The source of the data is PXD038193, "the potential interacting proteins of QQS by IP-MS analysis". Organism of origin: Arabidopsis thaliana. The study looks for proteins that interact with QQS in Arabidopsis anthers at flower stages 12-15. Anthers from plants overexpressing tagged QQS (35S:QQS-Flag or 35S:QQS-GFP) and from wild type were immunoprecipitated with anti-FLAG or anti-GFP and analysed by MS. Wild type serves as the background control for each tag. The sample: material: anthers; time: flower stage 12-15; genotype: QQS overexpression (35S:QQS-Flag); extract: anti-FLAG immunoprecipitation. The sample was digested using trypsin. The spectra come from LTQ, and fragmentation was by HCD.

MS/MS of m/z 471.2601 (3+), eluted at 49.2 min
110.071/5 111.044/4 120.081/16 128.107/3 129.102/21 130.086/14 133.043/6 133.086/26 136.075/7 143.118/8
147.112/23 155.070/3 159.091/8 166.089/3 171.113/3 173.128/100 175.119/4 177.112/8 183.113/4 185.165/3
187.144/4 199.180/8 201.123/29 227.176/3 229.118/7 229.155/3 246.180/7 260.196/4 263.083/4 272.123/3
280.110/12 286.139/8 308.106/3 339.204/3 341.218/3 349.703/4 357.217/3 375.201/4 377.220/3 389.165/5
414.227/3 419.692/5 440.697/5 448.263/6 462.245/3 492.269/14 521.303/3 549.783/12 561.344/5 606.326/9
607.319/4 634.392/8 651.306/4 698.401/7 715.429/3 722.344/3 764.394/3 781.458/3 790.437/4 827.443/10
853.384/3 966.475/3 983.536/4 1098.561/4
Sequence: SLLDGVEHIAMVK (confidence 0.99)
Precursor error: +3.1 ppm
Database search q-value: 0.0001
Neutral mass: 1410.758 Da
Order taken from the database: S1-L2, G5-V6
Peak annotations:
110.071/5(imm H) 111.044/4(unassigned) 120.081/16(unassigned) 128.107/3(unassigned) 129.102/21(y1-H2O+) 130.086/14(y1-NH3+) 133.043/6(unassigned) 133.086/26(unassigned) 136.075/7(unassigned) 143.118/8(unassigned)
147.112/23(y1+) 155.070/3(unassigned) 159.091/8(unassigned) 166.089/3(unassigned) 171.113/3(unassigned) 173.128/100(a2+) 175.119/4(unassigned) 177.112/8(unassigned) 183.113/4(b2-H2O+) 185.165/3(unassigned)
187.144/4(unassigned) 199.180/8(internal-LL-CO) 201.123/29(b2+) 227.176/3(internal-LL) 229.118/7(internal-LD) 229.155/3(y2-NH3+) 246.180/7(y2+) 260.196/4(unassigned) 263.083/4(unassigned) 272.123/3(internal-DGV)
280.110/12(unassigned) 286.139/8(internal-LDG) 308.106/3(unassigned) 339.204/3(unassigned) 341.218/3(unassigned) 349.703/4(y6++) 357.217/3(unassigned) 375.201/4(unassigned) 377.220/3(y3+) 389.165/5(unassigned)
414.227/3(y7++) 419.692/5(unassigned) 440.697/5(unassigned) 448.263/6(y4+) 462.245/3(unassigned) 492.269/14(y9++) 521.303/3(unassigned) 549.783/12(y10++) 561.344/5(y5+) 606.326/9(y11++)
607.319/4(unassigned) 634.392/8(unassigned) 651.306/4(unassigned) 698.401/7(y6+) 715.429/3(unassigned) 722.344/3(unassigned) 764.394/3(unassigned) 781.458/3(unassigned) 790.437/4(unassigned) 827.443/10(y7+)
853.384/3(unassigned) 966.475/3(unassigned) 983.536/4(y9+) 1098.561/4(y10+)